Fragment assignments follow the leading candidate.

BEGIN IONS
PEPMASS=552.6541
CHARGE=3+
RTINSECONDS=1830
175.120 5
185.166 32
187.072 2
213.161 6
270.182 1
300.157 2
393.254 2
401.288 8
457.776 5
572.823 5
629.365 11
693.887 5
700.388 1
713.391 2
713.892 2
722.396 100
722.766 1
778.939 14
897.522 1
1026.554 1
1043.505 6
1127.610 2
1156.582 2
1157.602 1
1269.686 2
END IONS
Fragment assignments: y12(2+) at 722.396, a2 at 185.166, y13(2+) at 778.939, y10(2+) at 629.365, y3 at 401.288, b2 at 213.161, y1 at 175.120, y9(2+) at 572.823, y11(2+) at 693.887, y7(2+) at 457.776, y9-NH3 at 1127.610, y12-H2O(2+)+i at 713.892, y6(2+) at 393.254, int GE at 187.072, y12-H2O(2+) at 713.391, int IGE at 300.157, b3 at 270.182, y8-NH3 at 1026.554, y7-NH3 at 897.522
First choice: VIGEITEERLDILR (0.99)
Modifications: none
Theoretical neutral mass: 1654.9254 Da
Precursor error: +9.1 ppm
Matched intensity: 94%
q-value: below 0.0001
Protein's organism: Nitratidesulfovibrio vulgaris
Stretches of unproven order: T6-E7, R9-D11

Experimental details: The study covers Nitratidesulfovibrio vulgaris str. Hildenborough and Methanococcus maripaludis S2. Recorded for this sample: material: whole cells; medium: CCMA medium, anaerobic, 37 °C; time: stationary phase. enzyme=trypsin. Fragment spectra were generated by HCD and measured on Orbitrap Exploris 480.